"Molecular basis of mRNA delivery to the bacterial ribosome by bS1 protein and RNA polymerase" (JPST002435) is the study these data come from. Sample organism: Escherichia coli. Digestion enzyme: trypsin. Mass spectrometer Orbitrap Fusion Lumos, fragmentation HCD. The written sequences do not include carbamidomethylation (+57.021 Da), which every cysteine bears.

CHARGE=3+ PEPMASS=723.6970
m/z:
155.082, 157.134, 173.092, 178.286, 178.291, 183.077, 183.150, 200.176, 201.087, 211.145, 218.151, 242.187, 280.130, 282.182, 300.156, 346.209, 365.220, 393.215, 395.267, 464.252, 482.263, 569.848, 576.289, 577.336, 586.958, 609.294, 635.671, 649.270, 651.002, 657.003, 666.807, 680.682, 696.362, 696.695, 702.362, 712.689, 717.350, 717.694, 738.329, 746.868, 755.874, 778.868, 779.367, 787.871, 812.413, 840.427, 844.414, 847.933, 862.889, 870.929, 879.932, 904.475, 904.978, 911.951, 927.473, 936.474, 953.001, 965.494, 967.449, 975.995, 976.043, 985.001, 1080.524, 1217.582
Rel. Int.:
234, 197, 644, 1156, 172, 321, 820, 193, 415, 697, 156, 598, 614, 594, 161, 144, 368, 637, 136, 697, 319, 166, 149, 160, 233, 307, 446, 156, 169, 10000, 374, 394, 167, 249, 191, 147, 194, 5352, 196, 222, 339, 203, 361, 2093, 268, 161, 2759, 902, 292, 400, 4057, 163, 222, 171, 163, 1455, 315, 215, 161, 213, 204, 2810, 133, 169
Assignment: EAPLAIELDHDKVM(ox)NMQAK - tentative, 55%; else EAPLAIELDHDKVMNM(ox)QAK - tentative, 45%
The peaks do not settle the modification site.
Protein: Large ribosomal subunit protein bL25 (rplY, P68919) | Protein positions: 35-53 | Protein's organism: Escherichia coli | Observed mass: 2168.069 Da
What each peak is (top candidate): a2 at 173.092, b2-H2O at 183.077, internal-PL-CO at 183.150, b2 at 201.087, internal-PL at 211.145, y2 at 218.151, b3-H2O at 280.130, internal-APL at 282.182, y3 at 346.209, b4-H2O at 393.215, internal-PLAI at 395.267, b5-H2O at 464.252, b5 at 482.263, b6-H2O at 577.336, y10²⁺ at 609.294, y17³⁺ at 657.003, y11²⁺ at 666.807, y18³⁺ at 680.682, parent-CH4SO³⁺ at 702.362, parent-H2O³⁺ at 717.694, y6 at 738.329, y13-CH4SO²⁺ at 755.874, y13-H2O²⁺ at 778.868, y13-H2O²⁺+i at 779.367, y13²⁺ at 787.871, y14-CH4SO²⁺ at 812.413, y14²⁺ at 844.414, y15-CH4SO²⁺ at 847.933, y15-H2O²⁺ at 870.929, y15²⁺ at 879.932, y16-CH4SO²⁺ at 904.475, y16-CH4SO²⁺+i at 904.978, y16-H2O²⁺ at 927.473, y16²⁺ at 936.474, y17-CH4SO²⁺ at 953.001, y8 at 965.494, y17-H2O²⁺ at 975.995, y17²⁺ at 985.001, y9 at 1080.524, y10 at 1217.582